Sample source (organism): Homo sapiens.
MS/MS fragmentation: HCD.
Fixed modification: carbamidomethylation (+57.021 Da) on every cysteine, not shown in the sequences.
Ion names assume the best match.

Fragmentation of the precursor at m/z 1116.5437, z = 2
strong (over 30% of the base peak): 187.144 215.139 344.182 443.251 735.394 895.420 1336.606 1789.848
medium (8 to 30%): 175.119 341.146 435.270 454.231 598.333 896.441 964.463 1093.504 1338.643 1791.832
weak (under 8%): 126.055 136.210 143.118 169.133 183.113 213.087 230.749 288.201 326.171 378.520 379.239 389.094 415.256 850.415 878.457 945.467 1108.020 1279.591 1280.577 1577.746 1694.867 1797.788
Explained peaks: 175.119 [y1], 187.144 [a2], 213.087 [internal-PD], 215.139 [b2], 288.201 [y2], 326.171 [b3-H2O], 341.146 [internal-PDQ], 344.182 [b3], 415.256 [a4], 435.270 [y3], 443.251 [b4], 454.231 [internal-PDQL], 598.333 [y4], 735.394 [y5], 850.415 [y6], 878.457 [b8-H2O], 895.420 [y14^2+], 964.463 [y7], 1093.504 [y8], 1108.020 [parent-NH3^2+], 1279.591 [y9], 1336.606 [y10], 1577.746 [y12], 1789.848 [y14], 1797.788 [b15]
Peptide: TLEVPDQLGWENDHYFLR, high, 99%
Precursor error: +3.6 ppm
Explained intensity: 87%
Bond coverage: 14 of 17
Taxon: Homo sapiens
Residues the ladder does not order: T1-L2, P5-D6, Q7-L8